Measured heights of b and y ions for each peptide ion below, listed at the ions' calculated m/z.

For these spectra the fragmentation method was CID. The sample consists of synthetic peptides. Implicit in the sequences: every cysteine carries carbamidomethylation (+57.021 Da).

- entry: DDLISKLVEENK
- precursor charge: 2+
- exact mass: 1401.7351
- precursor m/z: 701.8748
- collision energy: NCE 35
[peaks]
mz:231.061, y:4, annotation:b2
mz:261.156, y:14, annotation:y2
mz:336.682, y:2, annotation:b6²⁺
mz:344.145, y:39, annotation:b3
mz:390.198, y:15, annotation:y3
mz:430.248, y:4, annotation:y7²⁺
mz:442.758, y:4, annotation:b8²⁺
mz:457.229, y:21, annotation:b4
mz:473.764, y:7, annotation:y8²⁺
mz:507.279, y:3, annotation:b9²⁺
mz:519.241, y:31, annotation:y4
mz:530.306, y:15, annotation:y9²⁺
mz:544.261, y:12, annotation:b5
mz:571.801, y:5, annotation:b10²⁺
mz:586.848, y:46, annotation:y10²⁺
mz:618.309, y:22, annotation:y5
mz:628.822, y:5, annotation:b11²⁺
mz:644.361, y:52, annotation:y11²⁺
mz:672.356, y:9, annotation:b6
mz:731.393, y:31, annotation:y6
mz:785.440, y:17, annotation:b7
mz:859.488, y:19, annotation:y7
mz:884.509, y:25, annotation:b8
mz:946.520, y:100, annotation:y8
mz:1013.551, y:22, annotation:b9
mz:1059.604, y:18, annotation:y9
mz:1142.594, y:17, annotation:b10
mz:1172.688, y:24, annotation:y10
mz:1256.637, y:8, annotation:b11

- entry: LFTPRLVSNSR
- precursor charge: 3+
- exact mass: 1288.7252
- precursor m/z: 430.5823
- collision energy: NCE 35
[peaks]
mz:232.117, y:1, annotation:y4²⁺
mz:261.160, y:23, annotation:b2
mz:262.151, y:3, annotation:y2
mz:308.184, y:2, annotation:b5²⁺
mz:338.193, y:59, annotation:y6²⁺
mz:362.207, y:5, annotation:b3
mz:414.261, y:2, annotation:b7²⁺
mz:416.243, y:2, annotation:y7²⁺
mz:459.260, y:2, annotation:b4
mz:463.226, y:6, annotation:y4
mz:464.770, y:19, annotation:y8²⁺
mz:515.294, y:100, annotation:y9²⁺
mz:588.828, y:13, annotation:y10²⁺
mz:615.361, y:10, annotation:b5

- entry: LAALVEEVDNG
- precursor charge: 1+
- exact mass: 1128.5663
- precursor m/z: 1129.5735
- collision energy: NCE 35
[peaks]
mz:369.250, y:1, annotation:b4
mz:468.318, y:5, annotation:b5
mz:597.361, y:8, annotation:b6
mz:662.263, y:8, annotation:y6
mz:726.403, y:28, annotation:b7
mz:761.331, y:4, annotation:y7
mz:825.472, y:53, annotation:b8
mz:874.415, y:3, annotation:y8
mz:940.499, y:29, annotation:b9
mz:945.452, y:6, annotation:y9
mz:1016.490, y:1, annotation:y10
mz:1054.542, y:100, annotation:b10

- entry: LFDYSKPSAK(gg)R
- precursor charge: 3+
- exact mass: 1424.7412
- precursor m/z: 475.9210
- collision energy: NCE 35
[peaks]
mz:261.160, y:26, annotation:b2
mz:376.187, y:12, annotation:b3
mz:377.692, y:2, annotation:b6²⁺
mz:400.741, y:8, annotation:y6²⁺
mz:426.219, y:1, annotation:b7²⁺
mz:444.257, y:27, annotation:y7²⁺
mz:525.788, y:55, annotation:y8²⁺
mz:539.250, y:2, annotation:b4
mz:575.326, y:7, annotation:y4
mz:583.302, y:100, annotation:y9²⁺
mz:626.282, y:1, annotation:b5
mz:656.836, y:39, annotation:y10²⁺

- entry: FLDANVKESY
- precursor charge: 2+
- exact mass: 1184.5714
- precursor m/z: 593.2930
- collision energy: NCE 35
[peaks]
mz:182.081, y:9, annotation:y1
mz:261.160, y:25, annotation:b2
mz:269.113, y:10, annotation:y2
mz:376.187, y:19, annotation:b3
mz:398.156, y:2, annotation:y3
mz:447.224, y:8, annotation:b4
mz:459.240, y:1, annotation:b8²⁺
mz:502.756, y:14, annotation:b9²⁺
mz:519.759, y:3, annotation:y9²⁺
mz:526.251, y:41, annotation:y4
mz:561.267, y:9, annotation:b5
mz:625.319, y:17, annotation:y5
mz:660.335, y:19, annotation:b6
mz:739.362, y:26, annotation:y6
mz:788.430, y:4, annotation:b7
mz:810.399, y:21, annotation:y7
mz:917.473, y:15, annotation:b8
mz:925.426, y:100, annotation:y8
mz:1004.505, y:27, annotation:b9
mz:1038.510, y:3, annotation:y9

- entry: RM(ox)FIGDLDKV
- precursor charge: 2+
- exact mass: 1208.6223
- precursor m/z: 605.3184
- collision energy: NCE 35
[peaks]
mz:246.181, y:23, annotation:y2
mz:304.144, y:2, annotation:b2
mz:361.208, y:6, annotation:y3
mz:451.212, y:6, annotation:b3
mz:474.292, y:40, annotation:y4
mz:482.731, y:4, annotation:b8²⁺
mz:546.779, y:29, annotation:b9²⁺
mz:564.296, y:48, annotation:b4
mz:621.318, y:6, annotation:b5
mz:646.341, y:6, annotation:y6
mz:736.345, y:67, annotation:b6
mz:849.429, y:50, annotation:b7
mz:964.456, y:100, annotation:b8
mz:1092.551, y:4, annotation:b9

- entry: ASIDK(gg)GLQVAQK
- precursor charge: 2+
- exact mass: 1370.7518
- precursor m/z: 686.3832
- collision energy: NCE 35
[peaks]
mz:275.171, y:8, annotation:y2
mz:346.208, y:37, annotation:y3
mz:387.187, y:9, annotation:b4
mz:445.277, y:37, annotation:y4
mz:493.293, y:29, annotation:y8²⁺
mz:513.783, y:1, annotation:b9²⁺
mz:550.807, y:32, annotation:y9²⁺
mz:573.336, y:37, annotation:y5
mz:607.349, y:50, annotation:y10²⁺
mz:613.330, y:3, annotation:b11²⁺
mz:629.325, y:83, annotation:b5
mz:650.865, y:15, annotation:y11²⁺
mz:743.441, y:100, annotation:y7
mz:799.431, y:25, annotation:b7
mz:927.489, y:20, annotation:b8
mz:985.579, y:28, annotation:y8
mz:1026.558, y:37, annotation:b9
mz:1097.595, y:18, annotation:b10
mz:1100.606, y:19, annotation:y9
mz:1225.654, y:18, annotation:b11